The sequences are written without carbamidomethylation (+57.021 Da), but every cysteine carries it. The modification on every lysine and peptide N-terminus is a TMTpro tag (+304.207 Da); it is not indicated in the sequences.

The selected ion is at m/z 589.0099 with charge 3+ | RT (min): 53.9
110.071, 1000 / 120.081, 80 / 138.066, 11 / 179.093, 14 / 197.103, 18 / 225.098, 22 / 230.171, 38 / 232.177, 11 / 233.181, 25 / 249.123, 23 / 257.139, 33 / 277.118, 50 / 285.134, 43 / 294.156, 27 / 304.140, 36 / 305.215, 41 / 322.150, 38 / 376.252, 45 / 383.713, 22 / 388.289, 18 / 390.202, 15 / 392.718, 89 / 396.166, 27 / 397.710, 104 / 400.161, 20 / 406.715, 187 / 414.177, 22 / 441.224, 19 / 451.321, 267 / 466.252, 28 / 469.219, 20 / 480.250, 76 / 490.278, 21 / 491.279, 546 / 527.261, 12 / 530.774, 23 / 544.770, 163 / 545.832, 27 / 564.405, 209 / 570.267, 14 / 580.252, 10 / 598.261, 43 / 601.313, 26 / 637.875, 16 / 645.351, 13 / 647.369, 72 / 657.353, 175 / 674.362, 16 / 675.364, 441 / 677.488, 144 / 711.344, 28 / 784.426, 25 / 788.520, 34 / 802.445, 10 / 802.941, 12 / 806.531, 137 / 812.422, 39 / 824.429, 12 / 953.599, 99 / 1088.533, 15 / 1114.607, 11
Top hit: ADPSHFELLK
How sure: firm
Close rivals: none
Modifications: only the fixed ones
Calculated mass: 1764.0067 Da
Error: +0.7 ppm
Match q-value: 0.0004
Source protein: Ribosomal protein S6 kinase alpha-1 (RPS6KA1, Q15418)
Residues: 57-66
Measured neutral mass: 1764.008 Da
Order taken from the database: P3-S4
Matched peaks: imm. H = 110.071, b2 = 491.279, b4 = 675.364, y1 = 451.321, y2 = 564.405, b5++ = 406.715, b4-H2O = 657.353, b7++ = 544.770, y3 = 677.488, y4 = 806.531, b5-H2O++ = 397.710, y5 = 953.599, imm. F = 120.081, b6++ = 480.250, a4 = 647.369, internal FE = 277.118, b1 = 376.252, internal HF = 285.134, internal PSHFE = 598.261, cleaved tag = 305.215, b5 = 812.422, internal PSH = 322.150, internal PSH-H2O = 304.140, y4-H2O = 788.520, internal HF-CO = 257.139, internal PSHFEL = 711.344, internal HFE-H2O = 396.166, y6++ = 545.832, b8++ = 601.313, a5 = 784.426, internal FE-CO = 249.123, internal SH = 225.098, internal HFE = 414.177, internal PSHF = 469.219, internal SH-CO = 197.103, y8++ = 637.875, internal FEL = 390.202, b7 = 1088.533, internal HFEL = 527.261

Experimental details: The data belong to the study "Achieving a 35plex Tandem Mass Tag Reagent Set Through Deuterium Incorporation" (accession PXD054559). The sample was taken from Homo sapiens. Sample details: material: cells. Enzyme: trypsin. MS2 fragmentation method: HCD.